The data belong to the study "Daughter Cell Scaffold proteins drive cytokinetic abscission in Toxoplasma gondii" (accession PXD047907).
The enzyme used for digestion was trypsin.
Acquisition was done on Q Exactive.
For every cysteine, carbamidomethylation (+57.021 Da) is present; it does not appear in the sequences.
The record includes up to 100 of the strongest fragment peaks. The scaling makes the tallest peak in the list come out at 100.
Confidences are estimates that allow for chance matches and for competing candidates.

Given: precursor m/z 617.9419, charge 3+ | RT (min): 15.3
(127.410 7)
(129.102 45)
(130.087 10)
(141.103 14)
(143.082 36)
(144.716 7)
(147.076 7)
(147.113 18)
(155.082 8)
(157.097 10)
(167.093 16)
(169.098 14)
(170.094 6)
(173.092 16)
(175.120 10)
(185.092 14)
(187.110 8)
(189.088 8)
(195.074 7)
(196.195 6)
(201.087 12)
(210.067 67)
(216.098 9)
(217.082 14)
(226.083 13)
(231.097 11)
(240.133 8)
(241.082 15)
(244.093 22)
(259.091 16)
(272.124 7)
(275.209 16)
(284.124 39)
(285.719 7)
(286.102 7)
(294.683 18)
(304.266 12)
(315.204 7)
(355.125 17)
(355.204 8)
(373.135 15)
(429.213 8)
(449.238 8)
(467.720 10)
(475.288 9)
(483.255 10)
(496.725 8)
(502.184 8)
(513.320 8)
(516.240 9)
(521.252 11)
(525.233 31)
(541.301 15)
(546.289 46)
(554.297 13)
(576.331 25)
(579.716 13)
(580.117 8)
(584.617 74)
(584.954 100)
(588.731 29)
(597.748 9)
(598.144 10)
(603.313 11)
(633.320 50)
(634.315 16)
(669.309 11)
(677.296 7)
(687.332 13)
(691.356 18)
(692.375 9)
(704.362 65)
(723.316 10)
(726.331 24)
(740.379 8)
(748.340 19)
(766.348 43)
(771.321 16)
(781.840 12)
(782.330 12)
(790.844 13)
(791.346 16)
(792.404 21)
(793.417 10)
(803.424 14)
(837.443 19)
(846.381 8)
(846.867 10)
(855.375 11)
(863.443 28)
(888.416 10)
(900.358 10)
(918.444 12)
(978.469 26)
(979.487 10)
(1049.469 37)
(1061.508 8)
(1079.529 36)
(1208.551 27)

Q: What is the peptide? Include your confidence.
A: AAEENEETDATDTAEKK - 99%

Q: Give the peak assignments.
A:
m/z 129.102: y1-18
m/z 130.087: y1-17
m/z 143.082: b2
m/z 147.113: y1
m/z 272.124: b3
m/z 275.209: y2
m/z 355.125: EEN-18 internal
m/z 373.135: EEN internal
m/z 475.288: y4
m/z 576.331: y5
m/z 669.309: y12^2
m/z 691.356: y6
m/z 726.331: y13^2
m/z 781.840: y14-18^2
m/z 782.330: y14-17^2
m/z 790.844: y14^2
m/z 791.346: y14^2 iso1
m/z 792.404: y7
m/z 846.381: y15-18^2
m/z 846.867: y15-17^2
m/z 855.375: y15^2
m/z 863.443: y8
m/z 978.469: y9
m/z 1061.508: y10-18
m/z 1079.529: y10
m/z 1208.551: y11

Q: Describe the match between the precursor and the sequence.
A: Theory gives m/z 617.9412; the error is then +1.1 ppm.

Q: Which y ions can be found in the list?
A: y1, y2, y4, y5, y6, y7, y8, y9, y10, y11, y12, y13, y14 and y15.

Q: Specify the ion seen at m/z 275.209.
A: Peak at m/z 275.209, assigned y2: the last 2 residues (KK), charge 1+.